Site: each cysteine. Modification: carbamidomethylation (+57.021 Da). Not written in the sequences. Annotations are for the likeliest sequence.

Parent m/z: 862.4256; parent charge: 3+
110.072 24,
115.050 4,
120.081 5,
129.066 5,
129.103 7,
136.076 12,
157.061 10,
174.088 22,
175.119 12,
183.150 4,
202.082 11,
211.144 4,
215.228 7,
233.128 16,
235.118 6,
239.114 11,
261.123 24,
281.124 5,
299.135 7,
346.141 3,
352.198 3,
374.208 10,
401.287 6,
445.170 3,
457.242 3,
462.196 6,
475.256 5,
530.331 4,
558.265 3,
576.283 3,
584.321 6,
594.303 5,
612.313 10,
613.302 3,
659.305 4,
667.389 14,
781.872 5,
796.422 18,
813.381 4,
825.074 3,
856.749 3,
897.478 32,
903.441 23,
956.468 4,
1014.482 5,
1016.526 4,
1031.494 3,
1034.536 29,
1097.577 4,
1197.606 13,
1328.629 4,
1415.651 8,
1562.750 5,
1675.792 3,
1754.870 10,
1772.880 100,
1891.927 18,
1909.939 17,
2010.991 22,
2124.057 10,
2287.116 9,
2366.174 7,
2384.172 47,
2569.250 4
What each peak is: 175.119: y1 +R | 401.287: y3 +LL | 530.331: y4 +E | 667.389: y5 +H | 796.422: y6 +E | 897.478: y7 +T | 1034.536: y8 +H | 1197.606: y9 +Y | 1328.629: y10 +M | 1415.651: y11 +S | 1562.750: y12 +F | 781.872: y12(2+) | 1772.880: y14 +PI | 1909.939: y15 +H | 2010.991: y16 +T | 2124.057: y17 +L | 2287.116: y18 +Y | 2384.172: y19 +P | 202.082: b2 +NS | 299.135: b3 +P | 462.196: b4 +Y | 813.381: b7 +LTH | 1016.526: y8-H2O | 1754.870: y14-H2O | 1891.927: y15-H2O | 2366.174: y19-H2O | 281.124: b3-H2O | 445.170: b4-NH3 | 558.265: b5-NH3 | 659.305: b6-NH3 | 174.088: a2 | 856.749: precursor-NH3(3+) | 183.150: internal-PI-CO | 211.144: internal-PI | 233.128: internal-PY-CO | 235.118: internal-HP | 239.114: internal-TH | 261.123: internal-PY | 352.198: internal-LTH | 374.208: internal-PYL | 475.256: internal-PYLT | 576.283: internal-PIFSM | 612.313: internal-PYLTH | 110.072: H immonium | 120.081: F immonium | 136.076: Y immonium
Best hit: NSPYLTHPIFSMYHTEHELLR
Match confidence: 99%
Mods: none; Precursor error: +0.7 ppm; Explained intensity: 86%; Bonds covered: 17 of 20; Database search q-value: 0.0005; Source protein: Glycine cleavage system P protein (LOC100845191, I1HQW3); Residues: 528-548; Order taken from the database: N1-S2, P8-I9

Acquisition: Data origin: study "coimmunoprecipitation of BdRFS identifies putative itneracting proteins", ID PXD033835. Sample species: Brachypodium distachyon. The protease used was trypsin. Instrument used: Q Exactive HF. The software merged each recognised isotope cluster into one peak at charge 1.